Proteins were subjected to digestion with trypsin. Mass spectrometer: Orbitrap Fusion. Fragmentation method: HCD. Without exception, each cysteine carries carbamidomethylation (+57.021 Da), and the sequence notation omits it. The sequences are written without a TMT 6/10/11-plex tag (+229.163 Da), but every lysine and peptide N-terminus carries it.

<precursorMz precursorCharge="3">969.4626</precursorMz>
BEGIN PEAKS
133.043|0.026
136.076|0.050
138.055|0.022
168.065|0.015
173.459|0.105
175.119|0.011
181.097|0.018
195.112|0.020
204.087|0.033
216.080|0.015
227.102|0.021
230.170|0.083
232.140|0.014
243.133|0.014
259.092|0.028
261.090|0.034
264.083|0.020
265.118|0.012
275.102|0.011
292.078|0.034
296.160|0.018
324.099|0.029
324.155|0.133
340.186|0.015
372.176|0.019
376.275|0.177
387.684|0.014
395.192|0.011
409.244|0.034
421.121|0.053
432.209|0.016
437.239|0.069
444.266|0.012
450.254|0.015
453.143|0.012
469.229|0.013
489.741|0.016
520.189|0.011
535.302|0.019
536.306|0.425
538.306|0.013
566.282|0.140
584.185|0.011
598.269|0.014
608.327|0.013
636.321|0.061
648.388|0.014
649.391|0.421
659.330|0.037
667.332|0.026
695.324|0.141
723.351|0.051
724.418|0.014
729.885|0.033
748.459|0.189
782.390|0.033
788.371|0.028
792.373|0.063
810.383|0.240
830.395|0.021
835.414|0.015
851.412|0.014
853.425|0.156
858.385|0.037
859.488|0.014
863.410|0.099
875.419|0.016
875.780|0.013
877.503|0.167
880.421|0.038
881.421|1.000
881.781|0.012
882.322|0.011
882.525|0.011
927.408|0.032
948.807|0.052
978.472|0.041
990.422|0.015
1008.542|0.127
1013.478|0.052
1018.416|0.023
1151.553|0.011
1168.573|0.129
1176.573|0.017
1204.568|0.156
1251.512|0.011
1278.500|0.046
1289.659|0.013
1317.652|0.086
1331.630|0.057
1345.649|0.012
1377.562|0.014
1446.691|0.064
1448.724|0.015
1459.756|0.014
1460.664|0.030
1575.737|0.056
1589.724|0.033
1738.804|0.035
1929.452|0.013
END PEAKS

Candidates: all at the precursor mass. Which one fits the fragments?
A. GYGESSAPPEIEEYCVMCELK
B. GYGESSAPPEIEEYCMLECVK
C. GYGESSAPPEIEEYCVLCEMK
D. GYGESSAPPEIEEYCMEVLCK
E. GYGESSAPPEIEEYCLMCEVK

D
A count of matched b and y ions gives 18 for A, 19 for B, 18 for C, 21 for D and 18 for E.

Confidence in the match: very strong, 99%
Assigned peaks: y1 376.275; y2 536.306; y3 649.391; y4 748.459; y5 877.503; y6 1008.542; y7 1168.573; y8 1331.630; y10 1589.724; y14(2+) 1013.478; b2 450.254; b4 636.321; b5 723.351; b6 810.383; b7 881.421; b8 978.472; b10 1204.568; b11 1317.652; b12 1446.691; b13 1575.737; b14 1738.804; y5-H2O 859.488; y7-NH3 1151.553; b6-H2O 792.373; b7-H2O 863.410; a4 608.327; a6 782.390; a7 853.425; a10 1176.573; a11 1289.659; internal PP 195.112; internal PE 227.102; internal EI 243.133; internal EE 259.092; internal ME 261.090; internal CM-CO 264.083; internal CM 292.078; internal YC 324.099; internal PPE 324.155; internal PEI 340.186; internal EIE 372.176; internal APPE 395.192; internal CME 421.121; internal PPEI 437.239; internal EYC 453.143; internal PEIE 469.229; internal CMEV 520.189; internal PPEIE 566.282; internal EYCM 584.185; internal PEIEE 598.269; internal PPEIEE 695.324; imm(C(cam)) 133.043; imm(Y) 136.076; tag ion 230.170